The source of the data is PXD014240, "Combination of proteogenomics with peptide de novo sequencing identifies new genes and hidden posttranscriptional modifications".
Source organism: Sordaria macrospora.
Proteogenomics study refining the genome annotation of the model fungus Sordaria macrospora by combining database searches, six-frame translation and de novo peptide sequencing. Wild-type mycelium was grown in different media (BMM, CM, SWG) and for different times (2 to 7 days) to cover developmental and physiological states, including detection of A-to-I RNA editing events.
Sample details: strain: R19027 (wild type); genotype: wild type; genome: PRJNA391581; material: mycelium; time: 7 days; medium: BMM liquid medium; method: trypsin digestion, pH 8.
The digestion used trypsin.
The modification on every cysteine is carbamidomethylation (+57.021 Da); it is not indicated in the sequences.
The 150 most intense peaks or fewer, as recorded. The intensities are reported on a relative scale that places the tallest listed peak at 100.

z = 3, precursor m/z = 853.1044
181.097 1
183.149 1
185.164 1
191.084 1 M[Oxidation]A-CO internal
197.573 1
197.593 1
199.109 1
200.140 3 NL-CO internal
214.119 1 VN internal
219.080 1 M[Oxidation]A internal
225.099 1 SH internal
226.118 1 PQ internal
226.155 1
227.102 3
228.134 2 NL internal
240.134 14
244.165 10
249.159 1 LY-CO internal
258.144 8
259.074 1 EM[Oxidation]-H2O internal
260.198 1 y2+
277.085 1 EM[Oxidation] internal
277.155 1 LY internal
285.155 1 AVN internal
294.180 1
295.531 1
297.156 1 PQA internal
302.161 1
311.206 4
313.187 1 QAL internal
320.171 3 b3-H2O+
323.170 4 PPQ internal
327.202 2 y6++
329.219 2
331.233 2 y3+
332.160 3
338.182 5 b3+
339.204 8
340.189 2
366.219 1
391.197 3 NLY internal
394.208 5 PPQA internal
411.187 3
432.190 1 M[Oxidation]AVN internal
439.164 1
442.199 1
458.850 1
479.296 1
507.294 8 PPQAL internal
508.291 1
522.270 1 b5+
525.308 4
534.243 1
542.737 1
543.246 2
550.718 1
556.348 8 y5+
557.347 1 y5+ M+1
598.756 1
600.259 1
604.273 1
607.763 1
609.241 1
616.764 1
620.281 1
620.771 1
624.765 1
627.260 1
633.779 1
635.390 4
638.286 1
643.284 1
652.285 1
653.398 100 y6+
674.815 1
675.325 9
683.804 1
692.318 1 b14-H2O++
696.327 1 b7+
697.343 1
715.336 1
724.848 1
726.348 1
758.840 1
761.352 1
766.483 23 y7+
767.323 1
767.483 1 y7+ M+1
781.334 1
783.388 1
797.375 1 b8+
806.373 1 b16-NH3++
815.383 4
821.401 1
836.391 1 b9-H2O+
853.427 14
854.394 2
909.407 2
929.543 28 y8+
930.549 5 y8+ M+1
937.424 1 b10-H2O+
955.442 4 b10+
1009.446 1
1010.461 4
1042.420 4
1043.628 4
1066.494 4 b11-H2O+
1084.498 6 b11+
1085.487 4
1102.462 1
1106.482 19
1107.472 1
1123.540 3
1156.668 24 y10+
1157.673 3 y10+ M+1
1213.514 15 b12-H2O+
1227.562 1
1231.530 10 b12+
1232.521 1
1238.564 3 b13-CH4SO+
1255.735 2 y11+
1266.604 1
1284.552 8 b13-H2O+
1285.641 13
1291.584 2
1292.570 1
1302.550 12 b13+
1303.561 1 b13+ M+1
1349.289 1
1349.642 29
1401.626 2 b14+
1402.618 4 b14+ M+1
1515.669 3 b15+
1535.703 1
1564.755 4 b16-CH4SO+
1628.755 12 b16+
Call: LSHPSSSTGTEM[Oxidation]AVNLYLPPQALK
Est. probability: 0.99
Not ruled out: n/a
Modifications: oxidation on M12; Molecular formula: C112H181N29O37S; Precursor mass error: +0.8 ppm; Explained intensity: 60%; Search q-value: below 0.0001; Protein: S-formylglutathione hydrolase (SMACR_02251, A0A8S8ZJR2); Observed mass: 2556.291 Da; Residues the ladder does not order: L1-H3, P4-S5, G9-T10, P20-Q21, L23-K24
Probable co-eluting peptide: AVSVPELTQQM[Oxidation]FDPK [z=2] - y2+ 244.165, b3+ 258.144, y7+ 909.407, y8+ 1010.461, y9+ 1123.540, y11+ 1349.642